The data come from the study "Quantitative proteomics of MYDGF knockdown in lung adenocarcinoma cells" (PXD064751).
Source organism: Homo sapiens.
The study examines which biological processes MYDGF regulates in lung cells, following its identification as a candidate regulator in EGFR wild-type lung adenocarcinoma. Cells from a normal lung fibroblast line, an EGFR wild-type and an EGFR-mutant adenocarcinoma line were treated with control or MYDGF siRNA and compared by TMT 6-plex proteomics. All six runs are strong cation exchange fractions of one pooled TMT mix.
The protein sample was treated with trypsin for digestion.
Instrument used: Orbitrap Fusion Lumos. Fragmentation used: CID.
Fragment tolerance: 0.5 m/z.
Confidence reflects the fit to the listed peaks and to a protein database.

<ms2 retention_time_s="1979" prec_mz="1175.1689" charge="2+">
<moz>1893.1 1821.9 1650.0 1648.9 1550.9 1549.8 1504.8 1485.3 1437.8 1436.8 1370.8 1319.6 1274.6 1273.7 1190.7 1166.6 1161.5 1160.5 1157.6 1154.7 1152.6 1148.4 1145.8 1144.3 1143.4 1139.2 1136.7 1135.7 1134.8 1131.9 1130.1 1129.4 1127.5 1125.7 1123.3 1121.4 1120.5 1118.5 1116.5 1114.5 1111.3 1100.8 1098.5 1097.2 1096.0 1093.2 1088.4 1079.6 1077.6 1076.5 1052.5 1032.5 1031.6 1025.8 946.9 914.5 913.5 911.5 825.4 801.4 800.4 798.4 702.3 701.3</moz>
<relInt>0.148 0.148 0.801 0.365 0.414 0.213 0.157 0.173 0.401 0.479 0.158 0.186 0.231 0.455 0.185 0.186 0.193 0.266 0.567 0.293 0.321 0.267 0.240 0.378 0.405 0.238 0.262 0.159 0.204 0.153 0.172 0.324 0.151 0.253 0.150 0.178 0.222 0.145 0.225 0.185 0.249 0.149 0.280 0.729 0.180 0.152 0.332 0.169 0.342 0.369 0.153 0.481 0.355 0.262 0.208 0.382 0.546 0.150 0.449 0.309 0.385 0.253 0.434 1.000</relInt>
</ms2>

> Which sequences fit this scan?
1. [TMT6plex]-VEAGDVIYIEANSGAVK[TMT6plex]R (0.99)

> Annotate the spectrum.
701.3 b5
913.5 b7
1436.8 y11
1273.7 y10
702.3 b5 isotope
1437.8 y11 isotope
800.4 b6
914.5 b7 isotope
1076.5 b8
1648.9 y13
1031.6 y8
1088.4 b17++
1160.5 y9
1274.6 y10 isotope
1549.8 y12
1161.5 y9 isotope
911.5 y15++

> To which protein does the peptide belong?
RuvB-like 1 (RUVBL1, Q9Y265), residues 185 to 202.